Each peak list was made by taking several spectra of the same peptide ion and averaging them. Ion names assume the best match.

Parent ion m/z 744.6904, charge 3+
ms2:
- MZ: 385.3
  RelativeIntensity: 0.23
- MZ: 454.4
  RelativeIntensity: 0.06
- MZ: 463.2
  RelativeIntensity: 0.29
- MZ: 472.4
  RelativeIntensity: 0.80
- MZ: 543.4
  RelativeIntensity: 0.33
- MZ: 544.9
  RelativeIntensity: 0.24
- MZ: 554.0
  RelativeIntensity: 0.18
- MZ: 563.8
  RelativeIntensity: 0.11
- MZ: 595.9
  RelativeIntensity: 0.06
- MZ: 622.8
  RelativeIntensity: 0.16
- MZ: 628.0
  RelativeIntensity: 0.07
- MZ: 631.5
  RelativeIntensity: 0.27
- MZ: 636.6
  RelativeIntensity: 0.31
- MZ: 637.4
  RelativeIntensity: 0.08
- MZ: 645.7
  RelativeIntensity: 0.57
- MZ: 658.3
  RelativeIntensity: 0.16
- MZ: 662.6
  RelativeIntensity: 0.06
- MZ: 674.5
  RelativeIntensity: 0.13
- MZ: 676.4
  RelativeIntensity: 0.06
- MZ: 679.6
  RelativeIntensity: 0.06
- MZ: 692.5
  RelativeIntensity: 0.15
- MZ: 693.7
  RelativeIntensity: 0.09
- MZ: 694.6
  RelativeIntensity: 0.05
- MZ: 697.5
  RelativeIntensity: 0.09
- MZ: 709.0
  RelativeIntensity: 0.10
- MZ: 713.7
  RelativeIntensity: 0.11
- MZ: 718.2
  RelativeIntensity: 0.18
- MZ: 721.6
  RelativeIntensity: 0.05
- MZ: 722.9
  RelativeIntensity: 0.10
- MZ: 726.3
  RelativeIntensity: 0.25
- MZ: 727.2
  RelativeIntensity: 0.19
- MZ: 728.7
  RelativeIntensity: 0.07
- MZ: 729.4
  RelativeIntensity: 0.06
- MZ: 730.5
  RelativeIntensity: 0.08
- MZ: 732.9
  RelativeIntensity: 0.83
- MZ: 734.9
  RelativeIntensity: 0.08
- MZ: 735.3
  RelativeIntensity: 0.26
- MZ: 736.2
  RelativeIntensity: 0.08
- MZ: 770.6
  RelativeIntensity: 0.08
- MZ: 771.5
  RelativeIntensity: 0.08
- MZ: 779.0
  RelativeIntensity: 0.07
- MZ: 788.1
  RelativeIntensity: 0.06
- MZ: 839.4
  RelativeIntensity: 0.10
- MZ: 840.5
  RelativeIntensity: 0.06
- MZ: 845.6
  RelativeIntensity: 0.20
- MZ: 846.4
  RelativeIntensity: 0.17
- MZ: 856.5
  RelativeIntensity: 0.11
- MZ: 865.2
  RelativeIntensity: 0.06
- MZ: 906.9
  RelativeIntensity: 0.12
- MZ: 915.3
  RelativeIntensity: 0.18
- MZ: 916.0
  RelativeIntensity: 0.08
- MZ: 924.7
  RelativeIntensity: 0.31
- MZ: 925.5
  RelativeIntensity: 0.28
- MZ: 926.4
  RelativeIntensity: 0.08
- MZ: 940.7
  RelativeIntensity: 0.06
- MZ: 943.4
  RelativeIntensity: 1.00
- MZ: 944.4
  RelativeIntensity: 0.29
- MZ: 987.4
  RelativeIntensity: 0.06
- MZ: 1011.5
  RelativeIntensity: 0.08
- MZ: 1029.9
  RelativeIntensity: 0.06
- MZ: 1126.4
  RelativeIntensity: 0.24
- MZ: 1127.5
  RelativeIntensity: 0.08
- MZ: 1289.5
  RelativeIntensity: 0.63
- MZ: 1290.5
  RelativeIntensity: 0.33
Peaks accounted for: 385.3 is y(3) +PIR | 543.4 is y(5) +GT | 658.3 is y(6) +D | 846.4 is y(8) +TS | 943.4 is y(9) +P | 472.4 is y(9)^2 | 554.0 is y(10)^2 +Y | 697.5 is y(13)^2 +GDD | 839.4 is b(7) | 1011.5 is b(9) +GD | 1126.4 is b(10) +D | 563.8 is b(10)^2 | 1289.5 is b(11) +Y | 645.7 is b(11)^2 | 788.1 is b(14)^2 +PTS | 845.6 is b(15)^2 +D | 924.7 is b(17)^2 +GT | 1029.9 is b(19)^2 +PI | 544.9 is y(10)-H2O^2 | 735.3 is b(13)-H2O^2 | 779.0 is b(14)-H2O^2 | 840.5 is b(7) 13C | 944.4 is y(9) 13C | 1127.5 is b(10) 13C | 1290.5 is b(11) 13C
Candidates, best first:
1. LDHLNVFGDDYPTSDGTPIR [99%]
Modified residues: none | Formula: C98H146N26O34 | Intensity explained: 56% | Bond coverage: 9 of 19 | Order not shown by the fragments: L1-F7, G8-D9, T13-S14, G16-T17, P18-I19

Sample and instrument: Species of origin: Schizosaccharomyces pombe. Fragmentation technique: CID. Low-resolution MS/MS; allow 0.5 m/z on fragment masses.